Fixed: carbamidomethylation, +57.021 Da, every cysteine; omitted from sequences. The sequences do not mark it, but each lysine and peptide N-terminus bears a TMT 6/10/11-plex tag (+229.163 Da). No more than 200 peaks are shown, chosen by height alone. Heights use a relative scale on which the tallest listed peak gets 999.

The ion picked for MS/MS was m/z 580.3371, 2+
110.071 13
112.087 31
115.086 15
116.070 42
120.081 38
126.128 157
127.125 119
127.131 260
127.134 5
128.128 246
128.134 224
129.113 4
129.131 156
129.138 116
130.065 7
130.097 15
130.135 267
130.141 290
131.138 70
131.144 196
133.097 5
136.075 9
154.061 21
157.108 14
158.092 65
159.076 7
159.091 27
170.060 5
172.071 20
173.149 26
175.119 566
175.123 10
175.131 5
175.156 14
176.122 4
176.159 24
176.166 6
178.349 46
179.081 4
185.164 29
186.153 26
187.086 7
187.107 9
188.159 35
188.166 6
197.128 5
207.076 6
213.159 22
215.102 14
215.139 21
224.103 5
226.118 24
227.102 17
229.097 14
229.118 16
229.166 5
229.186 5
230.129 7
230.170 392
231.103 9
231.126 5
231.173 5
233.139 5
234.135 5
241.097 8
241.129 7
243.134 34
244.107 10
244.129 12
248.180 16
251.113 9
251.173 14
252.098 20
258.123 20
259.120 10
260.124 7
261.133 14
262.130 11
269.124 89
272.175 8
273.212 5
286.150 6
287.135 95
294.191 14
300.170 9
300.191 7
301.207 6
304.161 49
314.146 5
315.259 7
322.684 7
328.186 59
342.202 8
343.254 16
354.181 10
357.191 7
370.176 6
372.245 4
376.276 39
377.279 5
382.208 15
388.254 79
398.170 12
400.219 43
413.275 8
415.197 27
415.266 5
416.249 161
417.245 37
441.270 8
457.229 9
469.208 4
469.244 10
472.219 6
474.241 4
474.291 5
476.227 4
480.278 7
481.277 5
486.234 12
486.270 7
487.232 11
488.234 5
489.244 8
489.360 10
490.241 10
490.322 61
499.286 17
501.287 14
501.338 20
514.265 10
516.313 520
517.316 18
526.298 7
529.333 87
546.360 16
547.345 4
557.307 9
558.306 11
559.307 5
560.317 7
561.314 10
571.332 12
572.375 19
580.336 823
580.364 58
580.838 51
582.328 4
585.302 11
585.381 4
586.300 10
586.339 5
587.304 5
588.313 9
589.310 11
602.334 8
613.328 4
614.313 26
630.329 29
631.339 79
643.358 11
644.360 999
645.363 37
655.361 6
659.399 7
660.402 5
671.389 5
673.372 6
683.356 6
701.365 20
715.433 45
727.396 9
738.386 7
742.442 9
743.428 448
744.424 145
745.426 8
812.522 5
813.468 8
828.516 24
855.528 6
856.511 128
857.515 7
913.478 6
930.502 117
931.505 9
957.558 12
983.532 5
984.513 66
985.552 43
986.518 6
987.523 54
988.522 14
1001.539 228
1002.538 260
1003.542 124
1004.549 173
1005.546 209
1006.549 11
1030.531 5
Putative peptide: WLDVIER (near certain)
Mods: only the fixed ones; Elemental formula: C51[13C]4H87N12[15N]O14; Calculated mass: 1158.6600 Da; Mass error: -0.3 ppm; Order not shown by the fragments: none
Peak annotations: 112.087 imm R-NH3, 126.128 tag reporter, 127.125 tag reporter, 127.131 tag reporter, 127.134 tag reporter, 128.128 tag reporter, 128.134 tag reporter, 129.113 imm R, 129.131 tag reporter, 129.138 tag reporter, 130.135 tag reporter, 130.141 tag reporter, 131.138 tag reporter, 131.144 tag reporter, 157.108 y1-H2O, 158.092 y1-NH3, 159.091 imm W, 175.119 y1, 185.164 int(VI-CO), 187.107 int(DV-CO), 213.159 int(VI), 215.102 int(DV), 215.139 int(IE-CO), 229.118 int(LD), 230.170 intact tag, 231.173 intact tag isotope, 243.134 int(IE), 286.150 y2-H2O, 287.135 y2-NH3, 304.161 y2, 328.186 int(LDV), 342.202 int(VIE), 388.254 a1, 400.219 y3-NH3, 416.249 b1, 417.245 y3, 441.270 int(LDVI), 457.229 int(DVIE), 499.286 y4-NH3, 501.338 a2, 516.313 y4, 517.316 y4 isotope, 529.333 b2, 571.332 precursor-H2O^2+, 580.336 precursor^2+, 580.838 precursor^2+ isotope, 613.328 y5-H2O, 614.313 y5-NH3, 631.339 y5, 644.360 b3, 645.363 b3 isotope, 715.433 a4, 727.396 y6-NH3, 743.428 b4, 828.516 a5, 856.511 b5, 857.515 b5 isotope, 957.558 a6, 985.552 b6

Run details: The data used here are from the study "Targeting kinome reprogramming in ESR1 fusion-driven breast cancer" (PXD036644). Species listed for the study: Homo sapiens and Mus musculus. Digestion: trypsin. Instrument = LTQ Orbitrap; fragmentation = HCD.